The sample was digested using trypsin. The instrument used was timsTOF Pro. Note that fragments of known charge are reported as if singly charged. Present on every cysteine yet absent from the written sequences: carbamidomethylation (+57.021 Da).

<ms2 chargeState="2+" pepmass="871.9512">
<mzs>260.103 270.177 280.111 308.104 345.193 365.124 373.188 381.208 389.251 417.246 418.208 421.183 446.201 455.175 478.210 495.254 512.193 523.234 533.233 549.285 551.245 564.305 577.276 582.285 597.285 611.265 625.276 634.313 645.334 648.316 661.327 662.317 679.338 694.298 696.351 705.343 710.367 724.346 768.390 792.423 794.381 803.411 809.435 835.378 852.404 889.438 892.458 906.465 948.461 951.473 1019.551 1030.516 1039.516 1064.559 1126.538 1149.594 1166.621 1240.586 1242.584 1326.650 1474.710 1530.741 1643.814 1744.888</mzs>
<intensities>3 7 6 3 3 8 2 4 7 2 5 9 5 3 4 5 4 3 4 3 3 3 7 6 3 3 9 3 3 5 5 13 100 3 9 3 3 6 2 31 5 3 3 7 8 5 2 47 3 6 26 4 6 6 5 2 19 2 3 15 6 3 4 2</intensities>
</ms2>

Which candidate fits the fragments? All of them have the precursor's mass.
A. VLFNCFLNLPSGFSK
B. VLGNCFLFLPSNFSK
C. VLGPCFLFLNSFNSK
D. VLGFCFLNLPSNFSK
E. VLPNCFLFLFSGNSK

Final answer: D, VLGFCFLNLPSNFSK. Match counts for b and y ions: 4 for A, 10 for B, 5 for C, 17 for D and 2 for E.

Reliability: 0.99
Peak annotations:
b3	270.177
FC-CO internal	280.111
FC internal	308.104
GFC internal	365.124
y3	381.208
a4	389.251
b4	417.246
PSNF internal	446.201
FCF internal	455.175
LGFC internal	478.210
y4	495.254
GFCF internal	512.193
PSNFS internal	533.233
a5	549.285
b5	577.276
y5	582.285
y6-H2O	661.327
y6-NH3	662.317
y6	679.338
a6	696.351
b6	724.346
y7	792.423
y8-NH3	889.438
y8	906.465
b8	951.473
y9	1019.551
b9	1064.559
y10-NH3	1149.594
y10	1166.621
y11	1326.650
y13	1530.741
y14	1643.814